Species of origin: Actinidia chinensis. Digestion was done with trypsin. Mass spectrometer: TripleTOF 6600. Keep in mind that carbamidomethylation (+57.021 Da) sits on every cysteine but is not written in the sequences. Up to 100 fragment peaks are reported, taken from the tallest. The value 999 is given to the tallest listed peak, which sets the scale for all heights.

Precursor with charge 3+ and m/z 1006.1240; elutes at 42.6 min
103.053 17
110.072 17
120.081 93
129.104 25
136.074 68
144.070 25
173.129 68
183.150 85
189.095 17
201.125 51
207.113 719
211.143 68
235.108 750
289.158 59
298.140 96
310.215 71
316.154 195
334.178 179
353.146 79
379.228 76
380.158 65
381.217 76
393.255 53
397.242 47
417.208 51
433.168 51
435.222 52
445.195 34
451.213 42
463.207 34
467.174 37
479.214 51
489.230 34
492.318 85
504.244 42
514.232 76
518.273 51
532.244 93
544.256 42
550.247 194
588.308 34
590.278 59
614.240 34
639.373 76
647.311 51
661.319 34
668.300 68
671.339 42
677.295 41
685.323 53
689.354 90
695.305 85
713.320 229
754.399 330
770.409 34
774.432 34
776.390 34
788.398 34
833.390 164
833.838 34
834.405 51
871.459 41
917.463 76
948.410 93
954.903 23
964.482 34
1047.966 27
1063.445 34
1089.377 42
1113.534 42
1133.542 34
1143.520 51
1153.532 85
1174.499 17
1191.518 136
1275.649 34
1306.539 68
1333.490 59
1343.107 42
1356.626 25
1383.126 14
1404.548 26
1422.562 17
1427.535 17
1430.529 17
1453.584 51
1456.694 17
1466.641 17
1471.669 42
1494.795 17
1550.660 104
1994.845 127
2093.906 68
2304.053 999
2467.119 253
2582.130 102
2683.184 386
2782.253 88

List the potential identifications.
SFVTDYPIVSIEDPFDQDDWEHYAK
Certainty: 99%
Not ruled out: none

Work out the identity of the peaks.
{"immonium H": 110.072, "immonium F": 120.081, "y(1)-H2O": 129.104, "immonium Y": 136.074, "int(PI-CO)": 183.150, "y(2)-NH3": 201.125, "a(2)": 207.113, "int(PI)": 211.143, "b(2)": 235.108, "int(PIV)": 310.215, "b(3)": 334.178, "y(3)": 381.217, "int(PIVS)": 397.242, "y(6)^2+": 417.208, "b(4)": 435.222, "int(SIED)": 445.195, "int(VTDY)": 479.214, "y(4)": 518.273, "b(5)-H2O": 532.244, "b(5)": 550.247, "int(PIVSIE)": 639.373, "y(5)": 647.311, "a(6)": 685.323, "b(6)-H2O": 695.305, "b(6)": 713.320, "y(6)": 833.390, "y(7)": 948.410, "y(8)": 1063.445, "y(19)-H2O^2+": 1143.520, "y(9)-NH3": 1174.499, "y(9)": 1191.518, "y(10)": 1306.539, "y(23)-NH3^2+": 1383.126, "y(11)": 1453.584, "y(12)": 1550.660, "y(16)": 1994.845, "y(17)": 2093.906, "y(19)": 2304.053, "y(20)": 2467.119, "y(21)": 2582.130, "y(22)": 2683.184, "y(23)": 2782.253}

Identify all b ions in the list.
b2, b3, b4, b5 and b6.

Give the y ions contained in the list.
y3, y4, y5, y6, y7, y8, y9, y10, y11, y12, y16, y17, y19, y20, y21, y22 and y23.

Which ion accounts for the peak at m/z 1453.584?
The ion y(11) accounts for m/z 1453.584: the last 11 residues (FDQDDWEHYAK), charge 1+.